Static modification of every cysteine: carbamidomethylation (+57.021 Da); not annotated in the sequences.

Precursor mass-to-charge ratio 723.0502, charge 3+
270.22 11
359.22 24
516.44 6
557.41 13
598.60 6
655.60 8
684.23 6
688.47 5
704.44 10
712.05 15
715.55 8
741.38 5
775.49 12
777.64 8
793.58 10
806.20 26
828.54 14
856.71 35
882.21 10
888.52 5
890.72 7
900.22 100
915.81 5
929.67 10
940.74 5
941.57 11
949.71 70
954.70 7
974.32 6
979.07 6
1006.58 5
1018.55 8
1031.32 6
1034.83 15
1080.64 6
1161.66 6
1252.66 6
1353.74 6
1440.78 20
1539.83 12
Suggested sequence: VGIVSTGDELVRPGEALDPSR (prob. 99%)
Formula: C92H155N27O33
Calculated monoisotopic mass: 2166.1281 Da
Explained intensity: 60%
Cleavages seen: 9 of 20
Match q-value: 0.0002
Residues the ladder does not order: G2-I3, D8-E9, L10-R12, P13-D18, P19-R21
Peak identities: 900.22 = y(17)(2+), 949.71 = y(18)(2+), 856.71 = y(16)(2+), 806.20 = y(15)(2+), 359.22 = y(3), 1034.83 = y(20)(2+), 557.41 = b(6), 270.22 = b(3), 941.57 = y(9), 655.60 = y(12)(2+), 777.64 = y(14)(2+), 1080.64 = y(10)-NH3, 940.74 = y(18)-H2O(2+)

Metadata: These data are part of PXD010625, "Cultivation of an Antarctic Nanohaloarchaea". The study cultivates the Antarctic nanohaloarchaeon Candidatus Nanohaloarchaeum antarcticus and shows it depends on the haloarchaeal host Halorubrum lacusprofundi. Proteomics of an enrichment co-culture rich in the nanohaloarchaeon assessed its metabolic pathways and the very large SPEARE protein. Protein from one culture was separated by gel electrophoresis into molecular-weight slices, and each slice was analysed. Sample conditions: run type: fraction series; organism: Candidatus Nanohaloarchaeum antarcticus with Halorubrum lacusprofundi (enrichment co-culture); material: cells (whole cell protein extract); extract: SDS-PAGE gel slice, in-gel trypsin digest; fraction: gel slice 95-175 kDa. Proteolysis: trypsin. Acquisition was done on Orbitrap Fusion Lumos. The fragment scans are low resolution (about ±0.5 m/z).